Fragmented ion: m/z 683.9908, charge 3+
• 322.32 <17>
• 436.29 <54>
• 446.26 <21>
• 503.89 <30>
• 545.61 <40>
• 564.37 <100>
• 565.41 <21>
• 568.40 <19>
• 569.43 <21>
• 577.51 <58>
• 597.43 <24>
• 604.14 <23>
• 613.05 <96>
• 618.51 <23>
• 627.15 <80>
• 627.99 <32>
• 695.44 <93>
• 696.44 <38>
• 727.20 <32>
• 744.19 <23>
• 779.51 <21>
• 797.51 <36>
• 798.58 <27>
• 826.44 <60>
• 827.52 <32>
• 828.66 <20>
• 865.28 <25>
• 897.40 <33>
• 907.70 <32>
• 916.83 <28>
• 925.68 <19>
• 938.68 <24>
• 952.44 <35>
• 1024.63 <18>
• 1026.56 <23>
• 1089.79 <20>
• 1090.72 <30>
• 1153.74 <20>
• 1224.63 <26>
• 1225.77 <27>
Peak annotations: y4 (564.37); b12^2+ (613.05); y5 or y11^2+ (695.44); y6 (826.44); b11^2+ (577.51); y3 (436.29); y17^2+ (952.44); y7 (897.40); y6 iso1 (827.52); b10-18^2+ (503.89); y16^2+ (916.83); b12 (1224.63); b16^2+ (865.28); b17^2+ (938.68); b12-18^2+ (604.14); y8 (1026.56); b14^2+ (744.19); b5 (446.26); y4 iso1 (565.41); b11 (1153.74); b11-18^2+ (568.40); b10 (1024.63); y2 (322.32)
Hits:
1) FAGAVNTYTVEAMMQNFR - very strong
Precursor mass error: +2.8 ppm
Matched intensity: 63%
Bond coverage: 10 of 17
Taxon: Mesomycoplasma hyopneumoniae
Measured neutral mass: 2048.951 Da

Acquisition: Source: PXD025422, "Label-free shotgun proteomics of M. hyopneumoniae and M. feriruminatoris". The study's record names Mesomycoplasma hyopneumoniae 232 and Mycoplasma feriruminatoris. Conditions of this sample: strain: 232; material: cells; medium: Hayflick medium without glucose with 0.5% sodium pyruvate; time: 48 h growth. Proteolysis was carried out with trypsin. Fragment spectra were generated by CID and measured on LTQ Orbitrap Velos. Fragment m/z values are accurate only to about 0.5.